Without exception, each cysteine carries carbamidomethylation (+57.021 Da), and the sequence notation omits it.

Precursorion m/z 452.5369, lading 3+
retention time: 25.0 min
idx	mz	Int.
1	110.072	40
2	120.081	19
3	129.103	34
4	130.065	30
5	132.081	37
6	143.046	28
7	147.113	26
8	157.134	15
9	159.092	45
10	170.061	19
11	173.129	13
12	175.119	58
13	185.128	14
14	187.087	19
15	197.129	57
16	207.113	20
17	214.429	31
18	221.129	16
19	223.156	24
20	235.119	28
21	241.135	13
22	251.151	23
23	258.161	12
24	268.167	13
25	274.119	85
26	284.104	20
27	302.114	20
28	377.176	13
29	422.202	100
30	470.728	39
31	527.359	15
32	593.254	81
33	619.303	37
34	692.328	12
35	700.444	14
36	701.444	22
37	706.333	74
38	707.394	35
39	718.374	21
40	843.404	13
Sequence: DWNPHISESDR
Probability correct: 0.99
Modifications: none
Theoretical neutral mass: 1354.5902 Da
Intensity explained: 54%
Organism: Danio rerio
Neutral mass: 1354.589 Da
Order not fixed by the main ion series: D1-W2, S7-E8, S9-D10
Marked peaks:
  110.072 immonium H
  159.092 immonium W
  175.119 y1
  223.156 internal HI-CO
  235.119 internal PH
  251.151 internal HI
  274.119 a2
  284.104 b2-H2O
  302.114 b2
  377.176 y3
  422.202 y7^2
  470.728 y8^2
  593.254 y5
  706.333 y6
  843.404 y7

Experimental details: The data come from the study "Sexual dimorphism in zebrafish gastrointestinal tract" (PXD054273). organism=Danio rerio. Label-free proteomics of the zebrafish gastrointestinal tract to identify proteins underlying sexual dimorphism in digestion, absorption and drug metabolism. GI tract homogenized in 1% SDS with sonication; proteins run ~2 cm into 12% SDS-PAGE, in-gel reduction, alkylation and trypsin digestion; peptides extracted with formic acid/acetonitrile; label-free LC-MS/MS on Q Exactive HF. Recorded for this sample: material: gastrointestinal tract. The protein sample was treated with trypsin for digestion. The mass spectrometer used was Q Exactive HF, with HCD as the fragmentation method.